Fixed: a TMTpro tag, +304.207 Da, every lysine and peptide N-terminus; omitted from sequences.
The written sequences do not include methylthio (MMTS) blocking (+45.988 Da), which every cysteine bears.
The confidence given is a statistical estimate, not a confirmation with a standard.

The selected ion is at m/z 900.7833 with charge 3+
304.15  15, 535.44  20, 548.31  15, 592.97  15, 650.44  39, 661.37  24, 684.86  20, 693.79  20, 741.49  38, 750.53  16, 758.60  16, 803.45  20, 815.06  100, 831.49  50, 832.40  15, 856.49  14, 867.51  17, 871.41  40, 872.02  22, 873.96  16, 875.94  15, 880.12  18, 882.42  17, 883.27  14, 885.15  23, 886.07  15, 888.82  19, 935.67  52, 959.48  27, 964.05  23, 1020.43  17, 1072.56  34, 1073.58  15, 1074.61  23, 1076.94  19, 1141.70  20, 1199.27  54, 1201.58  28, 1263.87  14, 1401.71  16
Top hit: ELAGQHEDDSLELQGLLEDER
Estimated confidence: 99%
Modified residues: only the fixed ones; Precursor error: +2.6 ppm; Bond coverage: 14 of 20; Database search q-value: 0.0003; Source protein: Coiled-coil domain-containing protein 136 (CCDC136, Q96JN2); Taxon: Homo sapiens
Fragment matches:
  815.06 b12²⁺
  1199.27 b19²⁺
  935.67 b14²⁺
  831.49 y7
  871.41 b13²⁺
  650.44 b9²⁺
  741.49 b11-H2O²⁺
  1072.56 y9
  1201.58 y10
  959.48 y8
  661.37 y5
  964.05 b15²⁺
  693.79 b10²⁺
  684.86 b10-H2O²⁺
  535.44 b7²⁺
  803.45 b5
  1141.70 b18²⁺
  1076.94 b17²⁺
  1020.43 b16²⁺
  1401.71 y12
  548.31 y4
  832.40 y7 isotope
  1073.58 y9 isotope
  304.15 y2
  592.97 b8²⁺ or y10-NH3²⁺
  1263.87 b20²⁺

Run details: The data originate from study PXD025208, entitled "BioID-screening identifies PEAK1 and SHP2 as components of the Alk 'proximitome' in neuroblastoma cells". Taxonomy: Homo sapiens. The study used BioID proximity labelling to identify proteins near the receptor tyrosine kinase ALK in neuroblastoma cells. Cells expressing inducible ALK-BirA* fusions were stimulated with ALKAL ligands with or without the ALK inhibitor lorlatinib. Biotinylated proteins were pulled down and quantified by TMT multiplexing. Experimental condition: strain: neuroblastoma cell line expressing inducible ALK-BirA*; material: cells; extract: streptavidin pull-down of biotinylated proteins. The sample was digested using trypsin. Acquisition details: instrument Orbitrap Fusion Lumos, fragmentation CID. The fragment scans are low resolution (about ±0.5 m/z).